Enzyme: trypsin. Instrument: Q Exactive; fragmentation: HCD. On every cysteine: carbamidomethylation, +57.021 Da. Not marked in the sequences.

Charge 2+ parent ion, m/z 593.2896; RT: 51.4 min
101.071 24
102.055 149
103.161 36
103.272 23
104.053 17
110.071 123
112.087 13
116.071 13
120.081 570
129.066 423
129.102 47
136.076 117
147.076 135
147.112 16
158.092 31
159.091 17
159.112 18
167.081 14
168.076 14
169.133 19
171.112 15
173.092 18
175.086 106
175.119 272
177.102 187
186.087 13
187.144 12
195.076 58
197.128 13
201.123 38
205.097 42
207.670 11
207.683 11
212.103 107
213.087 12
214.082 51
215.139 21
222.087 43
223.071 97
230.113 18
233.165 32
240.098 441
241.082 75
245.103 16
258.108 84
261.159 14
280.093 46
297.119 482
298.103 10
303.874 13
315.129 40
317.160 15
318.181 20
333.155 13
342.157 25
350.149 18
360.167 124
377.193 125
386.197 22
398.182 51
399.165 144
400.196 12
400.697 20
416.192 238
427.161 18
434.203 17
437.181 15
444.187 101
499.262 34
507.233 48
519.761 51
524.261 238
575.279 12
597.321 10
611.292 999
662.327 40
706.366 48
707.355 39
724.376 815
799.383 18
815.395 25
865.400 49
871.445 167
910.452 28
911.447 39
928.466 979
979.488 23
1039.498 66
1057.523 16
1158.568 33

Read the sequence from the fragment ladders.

The 2+ precursor at m/z 593.2896 corresponds to a neutral mass of 1184.565 Da.

Beginning at water plus a proton (19.018), read the y ions from the C-terminus:
y1 175.119: +156.101 = R
y 377.193: +202.074 = maybe A + M, or D + S; order not shown
y 524.261: +147.068 = F
y 611.292: +87.031 = S
y 724.376: +113.084 = L/I
y 871.445: +147.069 = F
y 928.466: +57.021 = G
Gap from the last y ion to MH+: 257.11 = maybe A + W, or E + Q; order not shown

The b-ion series, read from the N-terminus, with a start of 1.007 (one proton):
b2 258.108: +257.101 = maybe A + W, or C(+57.02) + P, or E + Q; order not shown
b3 315.129: +57.021 = G
b5 575.279: +260.150 = maybe F + L/I; order not shown

So far the sequence reads <gap 257.101>GFLSF<gap 202.074>R, with masses in place of the unread parts. L = Leu or Ile.

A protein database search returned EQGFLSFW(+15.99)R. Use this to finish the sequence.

EQ accounts for the 257.101 gap (calc. 257.101).
W(+15.99) accounts for the 202.074 gap (calc. 202.074).
The whole peptide comes to 1184.561 Da, against 1184.565 measured.

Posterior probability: 90%
Peak labels: immonium Q = 101.071, a1 = 102.055, immonium R-NH3 = 112.087, immonium F = 120.081, y1-NH3 = 158.092, immonium W = 159.091, y1 = 175.119, internal GF-CO = 177.102, internal QG = 186.087, internal LS = 201.123, internal GF = 205.097, a2 = 230.113, internal FL-CO = 233.165, b2-H2O = 240.098, b2-NH3 = 241.082, b2 = 258.108, internal FL = 261.159, b3-H2O = 297.119, b3-NH3 = 298.103, b3 = 315.129, internal GFL = 318.181, internal QGF = 333.155, internal FW(+15.99) = 350.149, y2-NH3 = 360.167, y2 = 377.193, internal SFW(+15.99) = 437.181, b4-H2O = 444.187, y3-NH3 = 507.233, y8-H2O++ = 519.761, y3 = 524.261, b5 = 575.279, y4 = 611.292, y5-H2O = 706.366, y5-NH3 = 707.355, y5 = 724.376, y6 = 871.445, y7-H2O = 910.452, y7-NH3 = 911.447, y7 = 928.466, y8-NH3 = 1039.498